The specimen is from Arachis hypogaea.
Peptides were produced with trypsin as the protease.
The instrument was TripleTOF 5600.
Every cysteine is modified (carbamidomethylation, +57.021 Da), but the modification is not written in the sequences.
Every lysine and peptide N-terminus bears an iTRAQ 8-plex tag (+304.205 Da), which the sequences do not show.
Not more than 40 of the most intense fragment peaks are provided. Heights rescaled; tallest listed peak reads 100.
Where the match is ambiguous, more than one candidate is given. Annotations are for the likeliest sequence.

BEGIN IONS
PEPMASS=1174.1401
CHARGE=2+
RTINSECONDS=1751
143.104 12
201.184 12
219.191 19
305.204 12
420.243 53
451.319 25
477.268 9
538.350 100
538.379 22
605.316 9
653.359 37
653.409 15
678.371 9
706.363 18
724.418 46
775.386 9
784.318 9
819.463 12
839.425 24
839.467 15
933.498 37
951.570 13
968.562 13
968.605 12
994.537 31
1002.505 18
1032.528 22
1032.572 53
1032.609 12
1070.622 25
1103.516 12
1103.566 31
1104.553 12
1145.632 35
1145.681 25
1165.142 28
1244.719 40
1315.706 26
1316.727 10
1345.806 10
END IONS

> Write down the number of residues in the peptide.
16 residues in total.

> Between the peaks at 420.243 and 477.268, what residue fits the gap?
The interval measures 57.025 and matches glycine (G), residue mass 57.021.

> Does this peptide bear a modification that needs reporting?
Modified: yes (deamidation on N1 and deamidation on N14).

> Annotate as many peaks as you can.
- y1 +K, 451.319
- y2 +S, 538.350
- y4 +AN[+0.9840], 724.418
- y5 +D, 839.425
- y6 +Y, 1002.505
- y7 +T, 1103.566
- y9 +LV, 1315.706
- b1 +N[+0.9840], 420.243
- b2 +G, 477.268
- b3 +Q, 605.316
- b4 +T, 706.363
- b5 +L, 819.463
- b6 +N, 933.498
- b7 +V, 1032.572
- b8 +L, 1145.632
- b9 +V, 1244.719
- a4, 678.371
- precursor-H2O^2, 1165.142

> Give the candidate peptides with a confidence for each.
N[+0.9840]GQTLNVLVTYDAN[+0.9840]SK
Posterior probability: 99%
Other possibilities: none found

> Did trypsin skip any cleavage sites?
The peptide contains none.

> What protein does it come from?
Mannose/glucose-binding lectin (B4UWC8), residues 194 to 209.